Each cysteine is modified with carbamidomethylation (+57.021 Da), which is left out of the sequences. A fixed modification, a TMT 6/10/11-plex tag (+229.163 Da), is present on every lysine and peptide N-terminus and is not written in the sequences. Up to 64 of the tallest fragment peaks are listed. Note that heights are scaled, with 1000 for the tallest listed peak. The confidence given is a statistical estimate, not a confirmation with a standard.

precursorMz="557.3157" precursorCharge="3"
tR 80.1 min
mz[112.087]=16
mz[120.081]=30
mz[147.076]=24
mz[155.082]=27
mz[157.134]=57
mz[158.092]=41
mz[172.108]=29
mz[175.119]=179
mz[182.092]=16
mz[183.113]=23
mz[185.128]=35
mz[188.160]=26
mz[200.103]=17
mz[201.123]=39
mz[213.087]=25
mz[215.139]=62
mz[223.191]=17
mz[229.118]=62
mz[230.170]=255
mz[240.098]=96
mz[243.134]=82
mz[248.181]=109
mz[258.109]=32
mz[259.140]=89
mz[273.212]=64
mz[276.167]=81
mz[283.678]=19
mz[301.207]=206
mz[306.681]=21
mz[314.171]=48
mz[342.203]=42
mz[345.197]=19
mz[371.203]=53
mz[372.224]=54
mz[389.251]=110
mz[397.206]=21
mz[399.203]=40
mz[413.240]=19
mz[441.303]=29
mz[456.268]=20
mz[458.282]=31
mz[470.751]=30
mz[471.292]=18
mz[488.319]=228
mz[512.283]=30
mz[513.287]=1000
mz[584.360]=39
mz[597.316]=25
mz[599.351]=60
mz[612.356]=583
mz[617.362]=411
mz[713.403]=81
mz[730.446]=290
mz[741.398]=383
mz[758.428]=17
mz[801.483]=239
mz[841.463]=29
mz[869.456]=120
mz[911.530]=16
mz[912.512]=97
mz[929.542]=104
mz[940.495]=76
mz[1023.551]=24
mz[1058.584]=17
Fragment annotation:
175.119	y1
276.167	y2
389.251	y3
488.319	y4
617.362	y5
730.446	y6
801.483	y7
929.542	y8
1058.584	y9
301.207	b1
513.287	b3
612.356	b4
741.398	b5
869.456	b6
940.495	b7
158.092	y1-NH3
259.140	y2-NH3
372.224	y3-NH3
471.292	y4-NH3
599.351	y5-H2O
911.530	y8-H2O
912.512	y8-NH3
456.268	y8-H2O++
273.212	a1
584.360	a4
713.403	a5
841.463	a6
157.134	internal-AI-CO
172.108	internal-QA-CO
185.128	internal-AI
200.103	internal-QA
201.123	internal-VE-CO
213.087	internal-PD
215.139	internal-LT
229.118	internal-VE
240.098	internal-EQ-H2O
243.134	internal-IE
258.109	internal-EQ
314.171	internal-AIE
342.203	internal-IEV
413.240	internal-AIEV
112.087	Imm-R-NH3
230.170	intact tag
Candidates, best first:
  APDVEQAIEVLTR	high, 99%
Precursor error: +0.2 ppm
Matched intensity: 90%
Backbone bonds with an ion: 11 of 12
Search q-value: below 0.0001
Taxon: Homo sapiens
Observed mass: 1668.925 Da

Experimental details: organism=Homo sapiens. Sample conditions: strain: HEK293; material: cell lysate; treatment: anti-myc co-immunoprecipitation (PMP22 bait); extract: anti-myc immunoprecipitate; method: TMT 6-plex, MudPIT LC-MS/MS. Enzyme: trypsin. The fragments were produced by HCD.